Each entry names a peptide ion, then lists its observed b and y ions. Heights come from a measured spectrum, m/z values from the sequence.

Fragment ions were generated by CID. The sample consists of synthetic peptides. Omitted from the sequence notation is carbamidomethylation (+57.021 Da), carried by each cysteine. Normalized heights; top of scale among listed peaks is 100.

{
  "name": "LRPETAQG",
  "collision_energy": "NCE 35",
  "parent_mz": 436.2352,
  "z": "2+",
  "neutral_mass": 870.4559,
  "ions": {"204.098": [5, "y2"],"270.192": [10, "b2"],"334.690": [9, "b6++"],"376.183": [3, "y4"],"379.693": [1, "y7++"],"398.719": [100, "b7++"],"496.288": [2, "b4"],"597.336": [5, "b5"],"602.278": [16, "y6"],"668.373": [16, "b6"]}
}

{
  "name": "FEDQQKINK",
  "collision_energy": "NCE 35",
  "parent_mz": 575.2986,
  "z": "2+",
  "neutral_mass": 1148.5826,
  "ions": {"261.156": [48, "y2"],"277.118": [46, "b2"],"374.240": [32, "y3"],"379.730": [10, "y6++"],"388.682": [6, "b6++"],"392.145": [36, "b3"],"437.243": [87, "y7++"],"445.224": [2, "b7++"],"501.764": [37, "y8++"],"502.335": [46, "y4"],"520.204": [16, "b4"],"630.393": [30, "y5"],"648.262": [22, "b5"],"758.452": [41, "y6"],"776.357": [16, "b6"],"873.479": [100, "y7"],"889.441": [67, "b7"],"1002.521": [17, "y8"],"1003.484": [46, "b8"]}
}

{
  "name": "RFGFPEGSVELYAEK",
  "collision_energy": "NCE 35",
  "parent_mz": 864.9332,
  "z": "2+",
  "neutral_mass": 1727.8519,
  "ions": {"276.155": [9, "y2"],"304.177": [2, "b2"],"347.193": [22, "y3"],"361.198": [3, "b3"],"469.745": [1, "y8++"],"489.246": [1, "b9++"],"508.267": [26, "b4"],"510.256": [35, "y4"],"553.767": [12, "b10++"],"605.319": [3, "b5"],"610.309": [17, "b11++"],"611.304": [3, "y11++"],"623.340": [41, "y5"],"691.841": [34, "b12++"],"713.348": [5, "y13++"],"727.359": [15, "b13++"],"734.362": [43, "b6"],"752.383": [21, "y6"],"786.883": [2, "y14++"],"791.383": [12, "b7"],"851.451": [4, "y7"],"878.416": [10, "b8"],"938.483": [3, "y8"],"977.484": [30, "b9"],"995.504": [30, "y9"],"1106.526": [100, "b10"],"1124.547": [3, "y10"],"1219.611": [97, "b11"],"1221.600": [23, "y11"],"1368.668": [3, "y12"],"1382.674": [75, "b12"],"1425.690": [13, "y13"],"1453.711": [71, "b13"],"1572.758": [5, "y14"],"1582.754": [56, "b14"]}
}

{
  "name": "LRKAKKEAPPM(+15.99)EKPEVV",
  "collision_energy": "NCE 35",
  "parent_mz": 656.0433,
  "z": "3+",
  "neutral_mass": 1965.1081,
  "ions": {"270.192": [2, "b2"],"363.261": [12, "b6++"],"398.287": [2, "b3"],"427.782": [9, "b7++"],"443.250": [19, "y4"],"463.301": [54, "b8++"],"472.742": [5, "y8++"],"511.827": [51, "b9++"],"521.268": [100, "y9++"],"556.786": [5, "y10++"],"571.345": [5, "y5"],"597.419": [26, "b5"],"621.308": [2, "y11++"],"633.871": [98, "b11++"],"685.355": [7, "y12++"],"698.392": [23, "b12++"],"700.388": [5, "y6"],"725.514": [9, "b6"],"762.440": [54, "b13++"],"810.966": [7, "b14++"],"847.423": [5, "y7"],"848.969": [12, "y15++"],"854.557": [23, "b7"],"875.488": [26, "b15++"],"925.022": [12, "b16++"],"925.594": [86, "b8"],"927.019": [37, "y16++"],"944.476": [14, "y8"],"1041.529": [23, "y9"],"1112.566": [5, "y10"]}
}

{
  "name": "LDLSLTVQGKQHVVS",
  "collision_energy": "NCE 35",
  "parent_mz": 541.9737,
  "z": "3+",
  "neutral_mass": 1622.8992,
  "ions": {"205.118": [1, "y2"],"229.118": [18, "b2"],"342.202": [6, "b3"],"429.234": [6, "b4"],"441.246": [2, "y4"],"441.743": [4, "y8++"],"491.277": [9, "y9++"],"569.304": [1, "y5"],"598.343": [27, "y11++"],"641.859": [48, "y12++"],"660.867": [3, "b12++"],"698.401": [100, "y13++"],"710.401": [12, "b13++"],"754.421": [2, "y7"],"755.915": [43, "y14++"],"759.936": [10, "b14++"],"882.479": [2, "y8"]}
}